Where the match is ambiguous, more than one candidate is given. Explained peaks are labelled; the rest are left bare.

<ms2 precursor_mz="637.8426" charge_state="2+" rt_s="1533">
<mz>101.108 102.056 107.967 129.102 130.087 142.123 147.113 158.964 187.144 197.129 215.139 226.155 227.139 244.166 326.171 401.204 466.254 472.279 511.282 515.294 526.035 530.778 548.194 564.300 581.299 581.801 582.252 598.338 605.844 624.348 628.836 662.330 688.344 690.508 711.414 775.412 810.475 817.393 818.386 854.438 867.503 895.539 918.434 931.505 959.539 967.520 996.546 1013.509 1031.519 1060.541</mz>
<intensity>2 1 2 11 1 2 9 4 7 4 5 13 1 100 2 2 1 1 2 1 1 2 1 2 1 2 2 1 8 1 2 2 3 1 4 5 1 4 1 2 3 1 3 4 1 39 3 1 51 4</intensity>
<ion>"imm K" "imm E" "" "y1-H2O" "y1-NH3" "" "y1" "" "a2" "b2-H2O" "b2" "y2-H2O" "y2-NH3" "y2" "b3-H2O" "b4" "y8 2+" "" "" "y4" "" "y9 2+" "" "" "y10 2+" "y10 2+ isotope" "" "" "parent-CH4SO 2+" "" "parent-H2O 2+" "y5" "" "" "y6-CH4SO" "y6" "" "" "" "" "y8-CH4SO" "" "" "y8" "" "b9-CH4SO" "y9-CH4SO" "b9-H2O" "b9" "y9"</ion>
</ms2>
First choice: LTEGVLM[Oxidation]RDPK (prob. 99%)
Mods: oxidation on M7
Calculated monoisotopic mass: 1273.6700 Da
Precursor error: +0.5 ppm
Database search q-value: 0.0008
Protein: E3 ubiquitin-protein ligase RNF31 (RNF31, Q96EP0)
Protein positions: 785-795
Protein's organism: Homo sapiens
Neutral mass: 1273.671 Da
Stretches of unproven order: R8-D9

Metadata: The sample was taken from Homo sapiens. The sample: strain: HEK293T; material: cells; extract: GST-linear TUBE pulldown, in-gel tryptic digest. Proteins were subjected to digestion with trypsin. Note that the data were acquired on Q Exactive with HCD fragmentation.